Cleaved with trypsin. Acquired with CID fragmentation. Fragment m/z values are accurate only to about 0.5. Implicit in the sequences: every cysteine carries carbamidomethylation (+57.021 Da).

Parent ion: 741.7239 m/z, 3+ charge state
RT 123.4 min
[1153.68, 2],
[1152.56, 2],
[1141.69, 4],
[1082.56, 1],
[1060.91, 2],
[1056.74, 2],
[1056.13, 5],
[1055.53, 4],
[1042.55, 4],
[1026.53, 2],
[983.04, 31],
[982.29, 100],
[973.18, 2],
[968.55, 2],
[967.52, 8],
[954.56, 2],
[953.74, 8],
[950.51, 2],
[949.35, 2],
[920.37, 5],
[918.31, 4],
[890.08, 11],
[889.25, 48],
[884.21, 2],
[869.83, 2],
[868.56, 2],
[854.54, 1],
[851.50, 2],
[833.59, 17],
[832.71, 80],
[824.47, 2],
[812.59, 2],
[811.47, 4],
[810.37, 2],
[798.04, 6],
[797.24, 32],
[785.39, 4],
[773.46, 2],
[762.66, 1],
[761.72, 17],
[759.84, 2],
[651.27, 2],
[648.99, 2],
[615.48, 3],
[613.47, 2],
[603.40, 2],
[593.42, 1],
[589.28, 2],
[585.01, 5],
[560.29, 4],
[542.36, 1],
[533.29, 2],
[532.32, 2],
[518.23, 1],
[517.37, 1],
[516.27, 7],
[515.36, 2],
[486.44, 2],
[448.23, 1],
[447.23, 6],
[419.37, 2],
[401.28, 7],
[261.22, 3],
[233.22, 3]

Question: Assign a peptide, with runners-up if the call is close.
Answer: LFGEIAAANALSDVYAMGGKPK
P(correct): 99%

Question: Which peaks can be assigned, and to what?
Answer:
* 233.22 = a2
* 261.22 = b2
* 447.23 = b4
* 448.23 = b4 13C
* 560.29 = b5
* 761.72 = y15^2+
* 773.46 = b8
* 797.24 = y16^2+
* 832.71 = y17^2+
* 851.50 = y8
* 889.25 = y18^2+
* 953.74 = y19^2+
* 982.29 = y20^2+
* 1055.53 = y21^2+
* 1152.56 = y11
* 1153.68 = y11 13C

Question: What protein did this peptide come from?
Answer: Selenide, water dikinase (selD, Q6MK42, Bdellovibrio bacteriovorus), residues 79 to 100.